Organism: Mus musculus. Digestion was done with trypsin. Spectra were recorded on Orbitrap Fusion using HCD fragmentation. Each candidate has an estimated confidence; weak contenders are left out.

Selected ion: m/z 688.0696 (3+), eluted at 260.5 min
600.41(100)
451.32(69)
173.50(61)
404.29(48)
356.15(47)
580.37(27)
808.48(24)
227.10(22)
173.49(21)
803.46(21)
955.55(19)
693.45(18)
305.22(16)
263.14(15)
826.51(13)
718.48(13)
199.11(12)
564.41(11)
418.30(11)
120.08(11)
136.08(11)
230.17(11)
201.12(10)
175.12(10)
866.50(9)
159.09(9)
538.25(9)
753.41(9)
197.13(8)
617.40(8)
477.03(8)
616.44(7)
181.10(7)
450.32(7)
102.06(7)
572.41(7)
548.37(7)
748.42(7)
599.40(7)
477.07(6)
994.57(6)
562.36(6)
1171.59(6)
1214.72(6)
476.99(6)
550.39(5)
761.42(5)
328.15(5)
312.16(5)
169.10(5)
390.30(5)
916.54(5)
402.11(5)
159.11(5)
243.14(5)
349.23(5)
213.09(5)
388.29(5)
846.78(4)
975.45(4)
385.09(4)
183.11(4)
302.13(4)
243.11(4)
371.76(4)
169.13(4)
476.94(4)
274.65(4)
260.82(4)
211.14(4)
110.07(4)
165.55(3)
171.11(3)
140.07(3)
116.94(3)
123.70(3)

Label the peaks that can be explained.
451.32 (y1 +K(+304.21)), 580.37 (y2 +E), 693.45 (y3 +L), 808.48 (y4 +D), 994.57 (y6 +SV), 404.29 (b1 +(+304.21)-V), 600.41 (b3 +PV), 826.51 (b5 +PE), 955.55 (b6 +E), 562.36 (y2-H2O), 572.41 (a3), 302.13 (SVD internal), 356.15 (PEE internal), 102.06 (immonium E), 305.22 (cleaved tag)

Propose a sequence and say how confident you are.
{"(+304.21)-VPVPEEISVDLEK(+304.21)": 0.99}

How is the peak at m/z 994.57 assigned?
What appears at m/z 994.57 is y6, namely the last 6 residues (SVDLEK), charge 1+.

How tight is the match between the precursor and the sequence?
Computed m/z 688.0691, giving +0.7 ppm error.

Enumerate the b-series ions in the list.
b1, b3, b5 and b6.